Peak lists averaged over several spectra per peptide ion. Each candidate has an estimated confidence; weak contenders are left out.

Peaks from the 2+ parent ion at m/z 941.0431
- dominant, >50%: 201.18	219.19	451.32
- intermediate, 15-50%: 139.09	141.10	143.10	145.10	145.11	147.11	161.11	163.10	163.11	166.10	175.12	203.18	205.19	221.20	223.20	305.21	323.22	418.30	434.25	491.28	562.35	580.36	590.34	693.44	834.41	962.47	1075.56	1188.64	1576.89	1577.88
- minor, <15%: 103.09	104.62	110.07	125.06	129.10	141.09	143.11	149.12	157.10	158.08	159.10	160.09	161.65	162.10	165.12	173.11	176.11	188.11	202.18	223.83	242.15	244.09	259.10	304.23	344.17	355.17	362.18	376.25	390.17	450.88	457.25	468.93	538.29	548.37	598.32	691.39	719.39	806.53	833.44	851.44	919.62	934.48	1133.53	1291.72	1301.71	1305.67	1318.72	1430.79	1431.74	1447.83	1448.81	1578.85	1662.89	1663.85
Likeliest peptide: [iTRAQ8plex]-EGVEDQLILEK[iTRAQ8plex] (prob. 99%)
Modified residues: an iTRAQ 8-plex tag on the N-terminus and an iTRAQ 8-plex tag on K11 | Calculated mass: 1880.0716 Da | Share of listed intensity explained: 34% | Backbone bonds with an ion: 10 of 10 | Protein: Uncharacterized protein YniB (yniB, P76208) | Protein's organism: Escherichia coli | Order taken from the database: none
Assigned peaks:
451.32  y1
580.36  y2
693.44  y3
806.53  y4
919.62  y5
1291.72  y8
1447.83  y10
434.25  b1
491.28  b2
590.34  b3
719.39  b4
834.41  b5
962.47  b6
1075.56  b7
1188.64  b8
1301.71  b9
1430.79  b10
562.35  a3
691.39  a4
934.48  a6
305.21  tag ion
1448.81  y10 isotope

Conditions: Sampled organism(s): Escherichia coli. The technique used to fragment the peptides was HCD.